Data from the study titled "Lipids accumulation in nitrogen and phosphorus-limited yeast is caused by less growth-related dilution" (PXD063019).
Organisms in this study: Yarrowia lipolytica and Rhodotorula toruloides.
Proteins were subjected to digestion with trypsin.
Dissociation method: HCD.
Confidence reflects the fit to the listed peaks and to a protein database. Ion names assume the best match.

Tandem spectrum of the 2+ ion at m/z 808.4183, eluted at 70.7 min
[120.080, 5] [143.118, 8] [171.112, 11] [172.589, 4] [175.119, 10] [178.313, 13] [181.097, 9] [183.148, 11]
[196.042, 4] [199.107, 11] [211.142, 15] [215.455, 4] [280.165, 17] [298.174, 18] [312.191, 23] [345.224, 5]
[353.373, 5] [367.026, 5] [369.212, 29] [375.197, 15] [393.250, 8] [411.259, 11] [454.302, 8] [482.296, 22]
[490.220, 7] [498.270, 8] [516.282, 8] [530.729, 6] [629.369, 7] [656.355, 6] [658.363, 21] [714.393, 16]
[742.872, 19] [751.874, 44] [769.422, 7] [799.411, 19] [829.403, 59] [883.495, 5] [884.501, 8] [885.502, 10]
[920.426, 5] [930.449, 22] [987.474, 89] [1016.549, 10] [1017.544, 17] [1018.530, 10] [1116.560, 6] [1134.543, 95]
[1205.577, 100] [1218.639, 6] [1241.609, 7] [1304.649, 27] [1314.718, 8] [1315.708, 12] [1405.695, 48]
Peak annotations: y1 = 175.119, y3 = 375.197, y4 = 490.220, y7 = 829.403, y8 = 930.449, y9 = 987.474, y10 = 1134.543, y11 = 1205.577, y12 = 1304.649, y13 = 1405.695, y14^2+ = 751.874, b2 = 211.142, b3 = 312.191, b4 = 411.259, b5 = 482.296, b6 = 629.369, y14-18^2+ = 742.872, b4-18 = 393.250, b8-18 = 769.422, a2 = 183.148, a5 = 454.302, p-18^2+ = 799.411, int(VA-28) = 143.118, int(VA) = 171.112, int(PT-18) = 181.097, int(PT) = 199.107, int(PTV-18) = 280.165, int(PTV) = 298.174, int(PTVA) = 369.212, int(PTVAF) = 516.282, imm. F = 120.080
Likeliest peptide: IPTVAFGTPLEDAER
Reliability: confident, 99%
Molecular formula: C72H114N18O24; Precursor error: -2.0 ppm; Matched intensity: 80%; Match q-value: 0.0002; Precursor neutral mass: 1614.822 Da